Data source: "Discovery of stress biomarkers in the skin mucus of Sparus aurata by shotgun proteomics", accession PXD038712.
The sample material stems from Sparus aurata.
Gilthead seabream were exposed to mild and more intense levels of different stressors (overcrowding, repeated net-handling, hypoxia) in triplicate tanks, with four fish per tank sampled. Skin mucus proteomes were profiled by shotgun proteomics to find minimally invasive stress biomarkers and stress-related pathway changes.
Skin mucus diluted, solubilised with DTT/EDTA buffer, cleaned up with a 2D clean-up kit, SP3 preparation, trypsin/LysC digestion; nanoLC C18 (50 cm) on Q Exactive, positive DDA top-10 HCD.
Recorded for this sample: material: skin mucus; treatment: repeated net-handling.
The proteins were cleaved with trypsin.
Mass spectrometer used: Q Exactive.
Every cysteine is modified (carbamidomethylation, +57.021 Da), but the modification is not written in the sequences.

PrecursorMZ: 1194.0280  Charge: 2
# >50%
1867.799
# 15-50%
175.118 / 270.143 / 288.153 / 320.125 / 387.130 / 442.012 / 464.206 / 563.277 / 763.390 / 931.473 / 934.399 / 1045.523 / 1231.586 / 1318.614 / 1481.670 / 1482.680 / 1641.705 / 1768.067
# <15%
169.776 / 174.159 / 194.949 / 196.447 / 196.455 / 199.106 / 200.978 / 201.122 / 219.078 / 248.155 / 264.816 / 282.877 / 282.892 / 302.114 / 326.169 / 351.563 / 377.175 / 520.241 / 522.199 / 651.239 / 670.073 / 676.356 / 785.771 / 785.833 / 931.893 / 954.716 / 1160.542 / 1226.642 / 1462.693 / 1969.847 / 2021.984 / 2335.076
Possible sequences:
  SLSMTPECYSADNPASLVSSDR 0.99
Calculated monoisotopic mass: 2386.0417 Da
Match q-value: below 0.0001
Source protein: Receptor (TNFRSF)-interacting serine-threonine kinase 1, like (ripk1l, A0A671Y7F5)
Organism: Sparus aurata
Measured neutral mass: 2386.041 Da
Order not shown by the fragments: S1-L2, M4-T5, P6-E7, P14-A15, S20-D21
Peaks accounted for: y(1) at 175.118 | y(3) at 377.175 | y(4) at 464.206 | y(5) at 563.277 | y(6) at 676.356 | y(7) at 763.390 | y(9) at 931.473 | y(10) at 1045.523 | y(11) at 1160.542 | y(12) at 1231.586 | y(13) at 1318.614 | y(14) at 1481.670 | y(15) at 1641.705 | y(17) at 1867.799 | y(17)++ at 934.399 | b(2) at 201.122 | b(3) at 288.153 | b(5) at 520.241 | b(3)-H2O at 270.143 | TP internal at 199.106 | SM internal at 219.078 | SMT-H2O internal at 302.114 | SMT internal at 320.125 | PEC internal at 387.130 | y(14) M+1 at 1482.680